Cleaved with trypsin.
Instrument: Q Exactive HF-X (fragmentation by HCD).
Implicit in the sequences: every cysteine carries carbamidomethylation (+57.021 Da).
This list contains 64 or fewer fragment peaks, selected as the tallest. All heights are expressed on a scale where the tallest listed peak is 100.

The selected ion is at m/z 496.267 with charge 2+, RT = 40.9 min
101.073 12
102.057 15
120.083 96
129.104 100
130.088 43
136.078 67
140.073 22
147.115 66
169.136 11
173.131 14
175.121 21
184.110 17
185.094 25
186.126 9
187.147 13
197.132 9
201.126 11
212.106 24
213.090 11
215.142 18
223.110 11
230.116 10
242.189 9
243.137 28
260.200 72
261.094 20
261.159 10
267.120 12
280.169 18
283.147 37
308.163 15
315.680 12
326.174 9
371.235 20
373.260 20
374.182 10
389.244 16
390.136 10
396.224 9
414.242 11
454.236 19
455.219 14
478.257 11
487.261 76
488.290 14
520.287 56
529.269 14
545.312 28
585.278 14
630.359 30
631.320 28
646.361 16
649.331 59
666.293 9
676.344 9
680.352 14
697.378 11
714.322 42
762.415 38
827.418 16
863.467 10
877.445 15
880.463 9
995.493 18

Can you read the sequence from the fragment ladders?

Precursor at m/z 496.267 and 2+, hence neutral mass 990.519 Da.

y series, read from the C-terminus, beginning at water plus a proton (19.018):
y1 147.115: +128.097 = K
y2 260.200: +113.085 = L/I
y3 389.244: +129.044 = E
y4 520.287: +131.043 = M
y5 649.331: +129.044 = E
y6 762.415: +113.084 = L/I
y7 863.467: +101.052 = T
The last y ion falls 128.06 short of MH+, which corresponds to Q

Match = QTLEMELK, mass (calc.) = 990.506 Da. The steps do not tell L from I, so the letters chosen there are not shown by the ladders.

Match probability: 99%
Marked peaks: a1 at 101.073, imm(E) at 102.057, y1-18 at 129.104, y1-17 at 130.088, y1 at 147.115, internal TL-28 at 187.147, internal TL-18 at 197.132, b2-18 at 212.106, b2-17 at 213.090, internal TL at 215.142, b2 at 230.116, y2-18 at 242.189, internal LE at 243.137, y2 at 260.200, internal EM at 261.094, b3-17 at 326.174, y3-18 at 371.235, internal LEM at 374.182, y3 at 389.244, internal EME at 390.136, b4-18 at 454.236, b4-17 at 455.219, prec-18^2 at 487.261, y4 at 520.287, b5-18 at 585.278, y5-18 at 631.320, y5 at 649.331, b6-18 at 714.322, y6 at 762.415, y7 at 863.467